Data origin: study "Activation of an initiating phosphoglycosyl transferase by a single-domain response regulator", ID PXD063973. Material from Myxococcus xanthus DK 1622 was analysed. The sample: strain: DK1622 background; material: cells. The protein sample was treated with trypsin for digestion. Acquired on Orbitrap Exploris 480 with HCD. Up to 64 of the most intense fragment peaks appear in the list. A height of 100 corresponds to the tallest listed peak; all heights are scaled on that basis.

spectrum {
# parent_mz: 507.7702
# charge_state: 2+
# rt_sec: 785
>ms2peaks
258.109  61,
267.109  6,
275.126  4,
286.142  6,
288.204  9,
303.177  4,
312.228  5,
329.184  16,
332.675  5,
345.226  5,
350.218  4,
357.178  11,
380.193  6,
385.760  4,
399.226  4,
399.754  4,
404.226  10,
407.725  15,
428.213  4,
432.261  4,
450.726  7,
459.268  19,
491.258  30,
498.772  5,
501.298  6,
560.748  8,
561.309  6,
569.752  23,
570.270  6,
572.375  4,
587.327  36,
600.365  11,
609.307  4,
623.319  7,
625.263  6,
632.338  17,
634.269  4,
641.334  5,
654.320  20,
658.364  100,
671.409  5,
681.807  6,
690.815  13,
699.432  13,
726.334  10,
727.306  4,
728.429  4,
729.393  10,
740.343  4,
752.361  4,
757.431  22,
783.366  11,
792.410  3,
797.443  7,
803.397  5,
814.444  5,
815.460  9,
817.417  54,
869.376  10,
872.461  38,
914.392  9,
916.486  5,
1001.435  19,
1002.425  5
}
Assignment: AADVAQNLGR (prob. 99%)
Modified residues: none
Cleavages seen: 6 of 9
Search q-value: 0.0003
Source protein: histidine kinase (MXAN_5715, Q1D0H0)
Residues: 176-185
Species: Myxococcus xanthus
Neutral mass: 1013.526 Da
Peptide ends: one end was not made by the enzyme
Labelled peaks:
ion	m/z
y(6)	658.364
b(3)	258.109
y(8)	872.461
y(5)	587.327
y(7)	757.431
y(4)	459.268
a(4)	329.184
b(4)	357.178
ADV internal	286.142
y(6)-NH3	641.334
y(3)	345.226
b(5)	428.213